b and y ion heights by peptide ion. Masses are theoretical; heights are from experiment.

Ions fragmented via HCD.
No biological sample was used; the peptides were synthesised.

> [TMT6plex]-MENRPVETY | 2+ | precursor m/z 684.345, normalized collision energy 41
182.081: 43 = y1 | 283.129: 27 = y2 | 361.211: 83 = b1 | 380.702: 30 = b4^2 | 429.229: 7 = b5^2 |
478.763: 7 = b6^2 | 490.253: 100 = b2 | 543.284: 22 = b7^2 | 593.808: 8 = b8^2 | 604.296: 58 = b3 |
608.293: 23 = y5 | 760.397: 3 = b4 | 764.394: 10 = y6 | 878.437: 45 = y7 | 1007.479: 15 = y8 |
1085.561: 2 = b7

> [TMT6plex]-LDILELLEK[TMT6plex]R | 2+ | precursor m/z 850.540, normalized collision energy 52
175.119: 23 = y1 | 343.254: 20 = b1 | 458.281: 100 = b2 | 532.377: 7 = y2 | 571.365: 17 = b3 |
661.419: 1 = y3 | 684.449: 11 = b4 | 774.503: 1 = y4 | 813.492: 13 = b5 | 887.588: 1 = y5 |
926.576: 2 = b6 | 1242.798: 1 = y8

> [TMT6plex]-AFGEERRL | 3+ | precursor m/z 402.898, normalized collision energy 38
132.102: 3 = y1 | 222.656: 33 = y3^2 | 287.177: 75 = y4^2 | 288.203: 15 = y2 | 301.207: 100 = b1 |
351.698: 1 = y5^2 | 380.209: 4 = y6^2 | 444.304: 2 = y3 | 448.276: 33 = b2 | 453.743: 11 = y7^2 |
460.245: 7 = b6^2 | 505.297: 38 = b3 | 634.340: 19 = b4 | 759.411: 1 = y6 | 763.382: 3 = b5